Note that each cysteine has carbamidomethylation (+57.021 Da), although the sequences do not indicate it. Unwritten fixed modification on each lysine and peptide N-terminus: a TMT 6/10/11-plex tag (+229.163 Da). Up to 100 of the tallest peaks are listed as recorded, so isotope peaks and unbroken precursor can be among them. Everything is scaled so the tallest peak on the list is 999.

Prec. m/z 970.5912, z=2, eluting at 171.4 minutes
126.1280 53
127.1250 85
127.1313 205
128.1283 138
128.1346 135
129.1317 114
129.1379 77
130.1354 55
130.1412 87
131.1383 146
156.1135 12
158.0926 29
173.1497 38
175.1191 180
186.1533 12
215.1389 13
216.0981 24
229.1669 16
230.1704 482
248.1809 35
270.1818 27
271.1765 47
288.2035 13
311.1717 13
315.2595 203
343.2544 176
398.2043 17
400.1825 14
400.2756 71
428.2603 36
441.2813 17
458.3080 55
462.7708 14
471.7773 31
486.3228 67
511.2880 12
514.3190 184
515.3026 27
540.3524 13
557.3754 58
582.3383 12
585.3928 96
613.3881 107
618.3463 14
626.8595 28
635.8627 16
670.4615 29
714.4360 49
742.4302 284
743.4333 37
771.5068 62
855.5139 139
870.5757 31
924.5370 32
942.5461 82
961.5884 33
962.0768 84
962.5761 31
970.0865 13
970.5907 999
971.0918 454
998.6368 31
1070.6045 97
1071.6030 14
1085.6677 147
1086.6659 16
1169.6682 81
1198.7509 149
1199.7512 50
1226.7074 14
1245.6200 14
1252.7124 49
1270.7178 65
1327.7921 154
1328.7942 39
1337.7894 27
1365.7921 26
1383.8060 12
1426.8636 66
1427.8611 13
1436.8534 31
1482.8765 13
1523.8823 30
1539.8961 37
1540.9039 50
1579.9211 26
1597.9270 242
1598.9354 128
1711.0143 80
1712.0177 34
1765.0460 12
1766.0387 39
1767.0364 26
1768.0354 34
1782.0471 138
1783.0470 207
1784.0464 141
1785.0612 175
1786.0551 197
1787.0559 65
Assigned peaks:
y1 +R: 175.1191
y2 +I: 288.2035
y4 +GI: 458.3080
y5 +V: 557.3754
y6 +I: 670.4615
y7 +T: 771.5068
y8 +V: 870.5757
y9 +Q: 998.6368
y10 +S: 1085.6677
y11 +I: 1198.7509
y12 +E: 1327.7921
y13 +V: 1426.8636
y14 +N: 1540.9039
y15 +G: 1597.9270
b1 +I: 343.2544
b2 +G: 400.2756
b3 +N: 514.3190
b4 +V: 613.3881
b5 +E: 742.4302
b6 +I: 855.5139
b7 +S: 942.5461
b8 +Q: 1070.6045
b9 +V: 1169.6682
b10 +T: 1270.7178
b11 +I: 1383.8060
b12 +V: 1482.8765
b13 +G: 1539.8961
y1-NH3: 158.0926
y2-NH3: 271.1765
y4-NH3: 441.2813
y5-NH3: 540.3524
y14-NH3: 1523.8823
y15-H2O: 1579.9211
b7-H2O: 924.5370
b10-H2O: 1252.7124
b11-H2O: 1365.7921
a1: 315.2595
a3: 486.3228
a4: 585.3928
a5: 714.4360
p-H2O++: 961.5884
p-NH3++: 962.0768
p++: 970.5907
int. TI: 215.1389
int. SQ: 216.0981
int. IVG: 270.1818
int. GNVE: 400.1825
whole tag: 230.1704
reporter: 126.1280
reporter: 127.1250
reporter: 127.1313
reporter: 128.1283
reporter: 128.1346
reporter: 129.1317
reporter: 129.1379
reporter: 130.1354
reporter: 130.1412
reporter: 131.1383
b5 isotope: 743.4333
p-NH3++ isotope: 962.5761
p++ isotope: 971.0918
b8 isotope: 1071.6030
y10 isotope: 1086.6659
y11 isotope: 1199.7512
y12 isotope: 1328.7942
y13 isotope: 1427.8611
y15 isotope: 1598.9354
Putative peptide: IGNVEISQVTIVGIIR
Match confidence: secure
Other possibilities: none found
PTMs: only the fixed ones; Formula: C84[13C]4H155N22[15N]O25; Precursor error: +0.5 ppm; Intensity explained: 81%; Cleavages seen: 15 of 15; Residues whose order the peaks leave open: none

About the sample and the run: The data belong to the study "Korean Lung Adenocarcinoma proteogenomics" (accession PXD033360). The material is from Homo sapiens. Digestion protease: trypsin. MS2 spectra: HCD, acquired on Q Exactive.